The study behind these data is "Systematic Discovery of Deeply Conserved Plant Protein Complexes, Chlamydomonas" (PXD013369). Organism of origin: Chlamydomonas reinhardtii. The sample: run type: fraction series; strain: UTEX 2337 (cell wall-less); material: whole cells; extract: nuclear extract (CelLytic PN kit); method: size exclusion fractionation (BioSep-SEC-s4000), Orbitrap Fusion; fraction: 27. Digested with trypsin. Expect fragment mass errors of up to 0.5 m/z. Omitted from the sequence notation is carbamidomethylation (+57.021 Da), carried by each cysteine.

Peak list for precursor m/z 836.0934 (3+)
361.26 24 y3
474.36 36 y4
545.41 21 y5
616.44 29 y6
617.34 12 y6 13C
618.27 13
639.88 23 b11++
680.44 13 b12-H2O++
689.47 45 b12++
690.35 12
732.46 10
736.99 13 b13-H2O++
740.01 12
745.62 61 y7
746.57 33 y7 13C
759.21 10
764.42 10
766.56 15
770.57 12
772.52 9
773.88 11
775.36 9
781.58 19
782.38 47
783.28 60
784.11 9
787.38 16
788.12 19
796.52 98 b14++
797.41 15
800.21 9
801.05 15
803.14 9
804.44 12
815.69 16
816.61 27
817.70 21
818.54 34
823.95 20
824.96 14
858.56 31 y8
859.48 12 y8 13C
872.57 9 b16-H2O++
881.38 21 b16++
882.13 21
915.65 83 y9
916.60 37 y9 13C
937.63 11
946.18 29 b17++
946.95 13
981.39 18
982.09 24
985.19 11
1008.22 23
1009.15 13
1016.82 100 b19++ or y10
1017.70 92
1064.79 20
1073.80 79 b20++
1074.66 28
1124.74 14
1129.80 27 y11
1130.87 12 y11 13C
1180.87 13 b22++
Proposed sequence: GFCHLYDGQEAVLTGIEAAITLK, almost certain, 99%
Precursor mass error: +0.4 ppm
Matched intensity: 53%
Cleavages seen: 10 of 22
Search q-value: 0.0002
From protein: Pyruvate dehydrogenase E1 component subunit alpha (CHLRE_07g337650v5, A0A2K3DKC3)
Species: Chlamydomonas reinhardtii
Residues the ladder does not order: G1-A11, L13-T14, T21-L22